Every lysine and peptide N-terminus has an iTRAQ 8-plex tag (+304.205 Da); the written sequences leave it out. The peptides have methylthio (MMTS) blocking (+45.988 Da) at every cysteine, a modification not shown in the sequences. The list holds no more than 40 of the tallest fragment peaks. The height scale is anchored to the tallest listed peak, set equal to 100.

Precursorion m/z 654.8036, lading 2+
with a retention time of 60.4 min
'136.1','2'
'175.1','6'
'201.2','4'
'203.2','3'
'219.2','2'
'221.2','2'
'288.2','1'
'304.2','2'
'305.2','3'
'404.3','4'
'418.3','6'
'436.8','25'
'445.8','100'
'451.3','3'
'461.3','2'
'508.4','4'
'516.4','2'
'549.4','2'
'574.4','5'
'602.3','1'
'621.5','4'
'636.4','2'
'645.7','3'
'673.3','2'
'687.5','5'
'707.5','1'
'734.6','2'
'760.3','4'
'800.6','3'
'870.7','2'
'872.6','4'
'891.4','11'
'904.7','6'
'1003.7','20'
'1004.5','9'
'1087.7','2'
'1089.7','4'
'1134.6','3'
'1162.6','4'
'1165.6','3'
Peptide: LMSAYCDR 0.98
Monoisotopic mass: 1307.5979 Da
Precursor mass error: -4.0 ppm
Matched intensity: 52%
Neutral mass: 1307.593 Da
Residues whose order the peaks leave open: Y5-D7
Labelled peaks: 136.1: imm(Y), 175.1: y1, 418.3: b1, 445.8: y7++, 549.4: b2, 602.3: y4, 636.4: b3, 673.3: y5, 707.5: b4, 760.3: y6, 891.4: y7, 1134.6: b7

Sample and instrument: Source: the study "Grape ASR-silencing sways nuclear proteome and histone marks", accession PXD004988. Sample from Vitis vinifera. Sample conditions: strain: 41B embryogenic cell line; material: nuclei of embryogenic suspension cells; medium: half-strength MS medium with glycerol, maltose and naphthoxyacetic acid; extract: NaCl fraction (nucleosolic proteins); itraq mix: wild type (4 channels) and VvMSA-RNAi (4 channels). The protease here was trypsin. The spectra were recorded on LTQ Orbitrap Velos. Fragments were measured at unit resolution, so match them within 0.5 m/z.